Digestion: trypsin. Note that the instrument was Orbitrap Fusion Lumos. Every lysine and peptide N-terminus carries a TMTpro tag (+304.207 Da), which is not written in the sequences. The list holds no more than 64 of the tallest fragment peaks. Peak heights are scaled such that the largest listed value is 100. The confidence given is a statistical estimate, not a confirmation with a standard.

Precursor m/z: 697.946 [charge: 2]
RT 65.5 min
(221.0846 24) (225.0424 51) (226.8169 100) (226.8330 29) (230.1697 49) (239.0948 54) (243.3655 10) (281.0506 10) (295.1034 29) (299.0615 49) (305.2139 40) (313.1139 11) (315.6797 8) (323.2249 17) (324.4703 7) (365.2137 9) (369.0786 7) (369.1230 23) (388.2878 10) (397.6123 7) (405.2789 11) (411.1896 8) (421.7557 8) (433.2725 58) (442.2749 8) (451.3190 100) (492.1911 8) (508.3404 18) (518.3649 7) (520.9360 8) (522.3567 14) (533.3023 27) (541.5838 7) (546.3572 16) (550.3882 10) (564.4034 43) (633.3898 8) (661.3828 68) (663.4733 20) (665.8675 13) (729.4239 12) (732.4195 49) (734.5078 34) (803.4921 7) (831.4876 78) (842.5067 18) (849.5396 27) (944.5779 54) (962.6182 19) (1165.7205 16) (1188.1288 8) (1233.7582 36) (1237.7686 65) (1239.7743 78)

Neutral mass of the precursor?
By the relation M = (m/z − 1.00728) × 2, M is 1393.877 Da.

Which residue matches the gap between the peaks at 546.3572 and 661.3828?
The distance between the peaks is 115.0256, which fits the residue mass of aspartate (D), 115.0269.

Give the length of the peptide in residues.
A total of 7 residues.

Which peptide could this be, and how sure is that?
QIDAVLK
P(correct): 0.99

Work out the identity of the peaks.
451.32 y1 | 564.40 y2 | 663.47 y3 | 734.51 y4 | 849.54 y5 | 962.62 y6 | 433.27 b1 | 546.36 b2 | 661.38 b3 | 732.42 b4 | 831.49 b5 | 944.58 b6 | 405.28 a1 | 518.36 a2 | 633.39 a3 | 803.49 a5 | 305.21 whole tag

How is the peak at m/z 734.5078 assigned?
m/z 734.5078 is identified as y4, representing the last 4 residues (AVLK), charge 1+.

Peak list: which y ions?
y1, y2, y3, y4, y5 and y6.